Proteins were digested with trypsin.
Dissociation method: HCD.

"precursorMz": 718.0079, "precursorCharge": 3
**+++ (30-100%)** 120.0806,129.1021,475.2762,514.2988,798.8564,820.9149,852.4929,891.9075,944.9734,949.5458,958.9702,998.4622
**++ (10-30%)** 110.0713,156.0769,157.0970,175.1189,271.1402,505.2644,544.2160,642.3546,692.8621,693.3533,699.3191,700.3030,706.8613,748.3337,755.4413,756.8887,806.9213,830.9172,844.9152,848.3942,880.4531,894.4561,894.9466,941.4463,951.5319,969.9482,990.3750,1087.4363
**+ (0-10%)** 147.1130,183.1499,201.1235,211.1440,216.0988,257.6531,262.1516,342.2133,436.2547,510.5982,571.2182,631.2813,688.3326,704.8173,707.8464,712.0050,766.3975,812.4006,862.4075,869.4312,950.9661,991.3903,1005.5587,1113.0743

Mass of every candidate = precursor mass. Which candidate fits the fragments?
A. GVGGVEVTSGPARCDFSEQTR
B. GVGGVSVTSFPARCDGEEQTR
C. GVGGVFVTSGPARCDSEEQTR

Answer: B, GVGGVSVTSFPARCDGEEQTR.

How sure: 0.99
Assignments: 120.0806 F immonium; 129.1021 a2; 157.0970 b2; 175.1189 y1; 271.1402 b4; 631.2813 y11^2; 704.8173 y12^2; 712.0050 precursor-18^3; 748.3337 y13^2; 798.8564 y14^2; 848.3942 y15^2; 891.9075 y16^2; 941.4463 y17^2; 969.9482 y18^2; 998.4622 y19^2